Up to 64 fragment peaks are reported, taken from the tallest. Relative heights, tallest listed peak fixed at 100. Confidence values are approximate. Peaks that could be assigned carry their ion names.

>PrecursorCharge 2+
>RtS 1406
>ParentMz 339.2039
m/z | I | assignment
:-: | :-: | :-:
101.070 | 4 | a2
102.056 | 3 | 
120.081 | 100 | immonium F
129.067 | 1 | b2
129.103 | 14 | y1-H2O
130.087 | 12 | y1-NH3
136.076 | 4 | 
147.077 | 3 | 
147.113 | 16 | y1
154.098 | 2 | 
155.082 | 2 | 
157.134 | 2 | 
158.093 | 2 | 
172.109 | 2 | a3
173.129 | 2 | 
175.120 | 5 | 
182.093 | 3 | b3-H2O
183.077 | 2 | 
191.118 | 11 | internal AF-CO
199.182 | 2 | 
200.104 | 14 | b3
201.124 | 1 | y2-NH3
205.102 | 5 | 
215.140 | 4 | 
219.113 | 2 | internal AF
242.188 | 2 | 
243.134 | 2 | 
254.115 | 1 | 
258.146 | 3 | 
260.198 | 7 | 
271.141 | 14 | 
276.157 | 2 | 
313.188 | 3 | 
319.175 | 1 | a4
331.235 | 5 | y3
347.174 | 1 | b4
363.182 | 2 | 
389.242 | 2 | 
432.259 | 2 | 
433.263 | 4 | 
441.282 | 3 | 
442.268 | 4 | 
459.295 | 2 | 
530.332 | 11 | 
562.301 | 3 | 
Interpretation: AGAFLAK
Probability correct: 0.65
Neutral mass: 676.393 Da

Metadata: Recorded for this sample: material: cell pellet. Digestion enzyme: trypsin. Note that the instrument was Q Exactive.